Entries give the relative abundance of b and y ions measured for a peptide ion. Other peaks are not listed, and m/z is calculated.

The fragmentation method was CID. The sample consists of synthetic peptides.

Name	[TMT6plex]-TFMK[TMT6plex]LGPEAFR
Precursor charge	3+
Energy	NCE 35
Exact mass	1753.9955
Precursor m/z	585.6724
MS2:
175.119:0.04 = y1
322.187:0.02 = y2
331.218:0.05 = b1
393.224:0.29 = y3
478.286:0.05 = b2
483.796:0.30 = b4++
522.267:0.01 = y4
540.338:0.28 = b5++
568.849:0.23 = b6++
573.845:0.09 = y8++
609.327:0.03 = b3
617.375:0.03 = b7++
619.320:0.08 = y5
639.366:0.07 = y9++
676.341:0.15 = y6
681.896:1.00 = b8++
712.900:0.26 = y10++
717.415:0.66 = b9++
789.425:0.10 = y7
790.949:0.34 = b10++
966.585:0.01 = b4
1136.690:0.01 = b6

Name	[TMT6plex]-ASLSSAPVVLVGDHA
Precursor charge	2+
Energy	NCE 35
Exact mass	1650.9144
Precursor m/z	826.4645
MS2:
301.207:0.05 = b1
342.141:0.04 = y3
388.239:0.02 = b2
399.162:0.14 = y4
489.274:0.01 = y10++
498.231:0.11 = y5
501.323:0.04 = b3
576.306:0.02 = y12++
588.355:0.05 = b4
611.315:0.13 = y6
675.387:0.05 = b5
676.364:0.03 = y14++
710.383:0.08 = y7
746.425:0.27 = b6
781.941:1.00 = b14++
809.452:0.05 = y8
906.504:0.09 = y9
942.546:0.14 = b8
977.541:0.04 = y10
1041.614:0.24 = b9
1064.573:0.01 = y11
1151.605:0.03 = y12
1154.698:0.25 = b10
1253.767:0.39 = b11
1310.788:0.13 = b12
1351.722:0.02 = y14
1425.815:0.13 = b13

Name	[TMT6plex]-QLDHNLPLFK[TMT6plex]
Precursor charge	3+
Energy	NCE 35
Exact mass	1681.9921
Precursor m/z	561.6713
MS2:
358.229:0.01 = b1
362.203:0.10 = b4++
367.244:0.25 = y4++
376.276:0.07 = y1
419.224:1.00 = b5++
423.786:0.03 = y5++
475.766:0.69 = b6++
523.344:0.20 = y2
524.293:0.11 = b7++
580.835:0.08 = b8++
586.340:0.04 = b3
636.428:0.07 = y3
654.369:0.04 = b9++
723.399:0.04 = b4
733.481:0.86 = y4
837.442:0.02 = b5
846.565:0.03 = y5
950.526:0.13 = b6

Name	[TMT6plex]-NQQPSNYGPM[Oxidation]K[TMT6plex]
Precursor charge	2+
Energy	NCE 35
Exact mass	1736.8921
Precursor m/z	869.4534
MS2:
344.213:0.13 = b1
376.276:0.15 = y1
472.272:0.25 = b2
523.311:0.01 = y2
600.330:1.00 = b3
620.364:0.11 = y3
677.385:0.29 = y4
697.383:0.02 = b4
784.415:0.11 = b5
840.449:0.19 = y5
898.458:0.22 = b6
954.492:0.06 = y6
1041.524:0.04 = y7
1061.521:0.31 = b7
1118.543:0.19 = b8
1138.576:0.72 = y8
1266.635:0.05 = y9
1362.631:0.06 = b10
1394.694:0.04 = y10

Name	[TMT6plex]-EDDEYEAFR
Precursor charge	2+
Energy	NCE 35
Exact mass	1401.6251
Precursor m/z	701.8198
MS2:
322.187:0.03 = y2
359.213:0.11 = b1
393.224:0.33 = y3
474.240:0.43 = b2
522.267:0.04 = y4
589.267:1.00 = b3
685.330:0.38 = y5
718.309:0.35 = b4
814.373:0.78 = y6
881.373:0.22 = b5
929.400:0.42 = y7
1010.415:0.54 = b6
1044.427:0.15 = y8
1081.452:0.34 = b7
1228.521:0.16 = b8

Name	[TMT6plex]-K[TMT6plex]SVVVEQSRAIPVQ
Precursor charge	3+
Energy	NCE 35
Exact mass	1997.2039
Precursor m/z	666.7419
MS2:
294.218:0.01 = b1++
337.734:0.04 = b2++
343.198:0.07 = y3
387.268:0.07 = b3++
436.802:0.10 = b4++
486.336:0.06 = b5++
550.858:0.10 = b6++
614.887:0.03 = b7++
658.403:0.02 = b8++
736.453:0.04 = b9++
770.452:0.02 = y7
771.972:0.10 = b10++
773.529:0.01 = b3
828.514:1.00 = b11++
877.040:0.04 = b12++
898.510:0.05 = y8
926.575:0.27 = b13++
1027.553:0.04 = y9
1100.708:0.01 = b6
1126.621:0.04 = y10
1225.690:0.03 = y11

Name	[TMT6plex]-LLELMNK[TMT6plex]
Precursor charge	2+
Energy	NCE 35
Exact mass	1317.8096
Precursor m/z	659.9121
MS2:
343.254:0.62 = b1
376.276:0.25 = y1
456.338:0.42 = b2
488.789:0.03 = y6++
490.319:0.44 = y2
585.381:1.00 = b3
621.359:0.61 = y3
698.465:0.54 = b4
734.443:0.79 = y4
829.505:0.34 = b5
863.486:0.66 = y5
943.548:0.18 = b6
976.570:0.96 = y6

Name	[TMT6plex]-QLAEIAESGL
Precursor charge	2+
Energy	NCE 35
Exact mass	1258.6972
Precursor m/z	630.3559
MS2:
276.155:0.33 = y3
405.198:0.30 = y4
471.313:0.04 = b2
476.235:0.44 = y5
542.350:0.15 = b3
589.319:0.26 = y6
671.393:0.30 = b4
718.362:0.07 = y7
784.477:0.81 = b5
789.399:0.04 = y8
855.514:0.59 = b6
902.483:0.04 = y9
984.556:1.00 = b7
1071.588:0.07 = b8
1128.610:0.04 = b9

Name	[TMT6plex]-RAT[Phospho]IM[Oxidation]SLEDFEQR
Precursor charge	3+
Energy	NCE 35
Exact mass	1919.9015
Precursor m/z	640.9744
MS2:
193.639:0.03 = b1++
229.158:0.02 = b2++
303.178:0.27 = y2
319.665:0.05 = b3++
376.207:0.12 = b4++
386.271:0.03 = b1
412.183:0.03 = y6++
432.220:0.03 = y3
449.725:0.24 = b5++
457.308:0.03 = b2
468.725:0.01 = y7++
493.241:0.04 = b6++
512.241:0.02 = y8++
549.783:0.02 = b7++
579.289:0.53 = y4
585.758:0.04 = y9++
614.304:1.00 = b8++
642.300:0.01 = y10++
671.817:0.37 = b9++
694.315:0.15 = y5
732.807:0.08 = y11++
745.352:0.06 = b10++
751.406:0.05 = b4
809.873:0.31 = b11++
823.358:0.19 = y6
873.902:0.12 = b12++
898.442:0.02 = b5
936.442:0.11 = y7
1023.474:0.22 = y8
1170.510:0.05 = y9
1283.594:0.05 = y10

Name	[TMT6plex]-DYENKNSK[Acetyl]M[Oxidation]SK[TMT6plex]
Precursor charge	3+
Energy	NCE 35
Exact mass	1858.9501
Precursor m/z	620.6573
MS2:
188.642:0.02 = y1++
305.675:0.09 = y3++
345.197:0.02 = b1
376.276:0.32 = y1
390.728:0.40 = y4++
434.244:0.30 = y5++
440.224:0.23 = b5++
463.308:0.99 = y2
491.265:0.18 = y6++
497.246:0.06 = b6++
508.260:0.04 = b2
540.762:0.22 = b7++
555.313:0.03 = y7++
610.343:1.00 = y3
612.334:0.36 = y8++
625.814:0.06 = b8++
676.856:0.05 = y9++
699.332:0.36 = b9++
742.848:0.14 = b10++
751.346:0.03 = b4
758.387:0.03 = y10++
780.449:0.34 = y4
867.481:0.21 = y5
879.441:0.26 = b5
981.524:0.13 = y6
993.484:0.29 = b6
1080.516:0.13 = b7
1250.621:0.04 = b8

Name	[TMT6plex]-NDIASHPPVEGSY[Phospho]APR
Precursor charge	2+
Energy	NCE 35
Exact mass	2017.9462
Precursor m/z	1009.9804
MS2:
343.209:0.02 = y3
344.213:0.03 = b1
459.240:0.37 = b2
572.324:0.15 = b3
586.238:0.02 = y4
643.361:0.22 = b4
645.287:0.03 = y11++
673.271:0.04 = y5
688.803:0.02 = y12++
730.393:0.42 = b5
780.864:0.03 = y14++
838.377:0.04 = y15++
859.335:0.05 = y7
867.452:0.75 = b6
922.924:0.03 = b15++
958.403:0.11 = y8
964.505:0.08 = b7
1055.456:0.29 = y9
1061.558:0.02 = b8
1152.509:1.00 = y10
1160.626:0.10 = b9
1289.669:0.22 = b10
1346.690:0.04 = b11
1376.599:0.11 = y12
1433.722:0.01 = b12
1447.637:0.07 = y13
1560.721:0.20 = y14
1747.789:0.04 = b14
1844.842:0.02 = b15

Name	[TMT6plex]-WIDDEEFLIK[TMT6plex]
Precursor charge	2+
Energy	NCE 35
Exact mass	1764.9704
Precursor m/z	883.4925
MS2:
376.276:0.44 = y1
416.250:0.30 = b1
489.360:0.31 = y2
529.334:0.21 = b2
602.444:0.20 = y3
644.361:1.00 = b3
749.512:0.34 = y4
759.387:1.00 = b4
878.555:0.02 = y5
888.430:0.06 = b5
1007.597:0.79 = y6
1017.473:0.36 = b6
1122.624:0.97 = y7
1164.541:0.29 = b7
1237.651:0.39 = y8
1277.625:0.43 = b8
1350.735:0.39 = y9
1390.709:0.47 = b9